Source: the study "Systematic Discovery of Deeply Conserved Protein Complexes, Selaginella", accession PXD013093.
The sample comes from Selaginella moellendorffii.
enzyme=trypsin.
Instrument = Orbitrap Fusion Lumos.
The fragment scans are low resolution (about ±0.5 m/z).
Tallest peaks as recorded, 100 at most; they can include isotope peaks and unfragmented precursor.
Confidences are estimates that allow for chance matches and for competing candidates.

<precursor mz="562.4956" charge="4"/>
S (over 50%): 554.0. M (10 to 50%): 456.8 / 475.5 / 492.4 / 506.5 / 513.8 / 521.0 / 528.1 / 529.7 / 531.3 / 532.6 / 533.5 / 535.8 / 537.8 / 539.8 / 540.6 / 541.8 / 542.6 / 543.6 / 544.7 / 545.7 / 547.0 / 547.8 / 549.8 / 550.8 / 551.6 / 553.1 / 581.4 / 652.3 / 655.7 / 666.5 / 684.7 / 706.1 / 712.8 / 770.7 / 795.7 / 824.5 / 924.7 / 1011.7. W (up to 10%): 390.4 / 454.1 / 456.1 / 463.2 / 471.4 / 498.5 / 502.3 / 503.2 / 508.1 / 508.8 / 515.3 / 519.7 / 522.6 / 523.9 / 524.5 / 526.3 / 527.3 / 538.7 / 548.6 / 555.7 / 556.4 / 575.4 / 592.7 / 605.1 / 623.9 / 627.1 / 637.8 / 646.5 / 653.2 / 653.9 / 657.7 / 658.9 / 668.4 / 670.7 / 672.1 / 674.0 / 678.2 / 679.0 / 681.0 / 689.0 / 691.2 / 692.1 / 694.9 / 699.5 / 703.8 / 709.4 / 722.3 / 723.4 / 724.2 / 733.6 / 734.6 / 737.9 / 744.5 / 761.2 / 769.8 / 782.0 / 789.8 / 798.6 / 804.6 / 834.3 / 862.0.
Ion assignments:
m/z 655.7: y12++
m/z 712.8: y14++ +GG
m/z 798.6: y16++ +GD
m/z 532.6: y16+++
m/z 581.4: b6+
m/z 652.3: b7+ +A
m/z 709.4: b8+ +G
m/z 653.2: b7+ iso1
Suggested sequence: [Acetyl]-GHGDDGAGDGGSM[Oxidation]AHVQLHTGGR
Conf.: 98%
Modified residues: acetylation on the N-terminus and oxidation on M13
Intensity explained: 11%
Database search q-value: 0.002
Protein's organism: Selaginella moellendorffii
Measured neutral mass: 2245.953 Da